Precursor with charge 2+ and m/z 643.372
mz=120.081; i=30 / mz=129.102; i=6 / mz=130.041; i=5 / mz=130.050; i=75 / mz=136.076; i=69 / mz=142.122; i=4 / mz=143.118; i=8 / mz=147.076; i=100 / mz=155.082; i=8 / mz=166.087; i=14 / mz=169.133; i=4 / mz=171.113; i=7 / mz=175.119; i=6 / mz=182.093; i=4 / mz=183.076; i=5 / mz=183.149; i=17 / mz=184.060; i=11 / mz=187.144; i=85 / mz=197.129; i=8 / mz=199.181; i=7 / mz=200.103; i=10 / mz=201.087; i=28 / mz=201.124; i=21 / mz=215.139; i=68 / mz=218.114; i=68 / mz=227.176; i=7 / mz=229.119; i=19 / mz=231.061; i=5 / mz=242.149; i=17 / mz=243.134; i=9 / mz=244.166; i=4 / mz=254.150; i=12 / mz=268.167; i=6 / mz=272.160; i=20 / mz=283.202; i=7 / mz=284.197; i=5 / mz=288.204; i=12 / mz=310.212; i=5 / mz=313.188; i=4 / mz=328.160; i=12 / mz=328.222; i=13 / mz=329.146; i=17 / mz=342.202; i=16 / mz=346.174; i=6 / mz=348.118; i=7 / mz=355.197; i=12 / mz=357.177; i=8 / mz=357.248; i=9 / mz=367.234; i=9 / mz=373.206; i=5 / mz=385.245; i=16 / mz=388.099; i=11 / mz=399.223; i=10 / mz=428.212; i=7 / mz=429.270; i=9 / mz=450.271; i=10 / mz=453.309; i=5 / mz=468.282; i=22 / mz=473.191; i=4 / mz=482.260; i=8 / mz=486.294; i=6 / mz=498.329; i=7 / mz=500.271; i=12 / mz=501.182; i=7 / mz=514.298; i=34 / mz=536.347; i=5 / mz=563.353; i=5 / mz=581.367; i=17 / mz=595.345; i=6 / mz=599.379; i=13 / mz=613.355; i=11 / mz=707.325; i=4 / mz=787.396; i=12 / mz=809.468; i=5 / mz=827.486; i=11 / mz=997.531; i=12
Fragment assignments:
ion	m/z
y(1)	147.076
y(2)	218.114
y(3)	346.174
b(2)	215.139
b(3)	328.222
b(4)	429.270
b(5)	486.294
b(6)	599.379
b(8)	827.486
y(1)-NH3	130.050
y(2)-H2O	200.103
y(2)-NH3	201.087
y(3)-H2O	328.160
y(3)-NH3	329.146
b(2)-H2O	197.129
b(3)-H2O	310.212
b(5)-H2O	468.282
b(6)-H2O	581.367
a(2)	187.144
int GL-CO	143.118
int GL	171.113
int LL-CO	199.181
int LD-CO	201.124
int LL	227.176
int LD	229.119
int LQ	242.149
int LTG-H2O	254.150
int LTG	272.160
int GLL	284.197
int LQA	313.188
int LLD	342.202
int DLQ	357.177
int LLTG	385.245
int GLLD	399.223
int DLQA	428.212
Matches:
* TLLTGLLDLQAQ (confidence 99%)
PTMs: none | Molecular formula: C57H100N14O19 | Intensity explained: 64% | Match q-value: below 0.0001 | Species: Mus musculus | Precursor neutral mass: 1284.729 Da | Peptide ends: one end was not made by the enzyme | Order taken from the database: T1-L2, L7-D8

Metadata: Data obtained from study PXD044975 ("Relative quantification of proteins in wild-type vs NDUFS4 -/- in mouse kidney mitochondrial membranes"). The sample originates from Mus musculus. Conditions of this sample: material: kidney mitochondrial membranes; genotype: wild type; health: healthy; time: age 4-5 weeks. Digestion enzyme: trypsin. For these measurements the instrument was Q Exactive HF and fragmentation was done by HCD.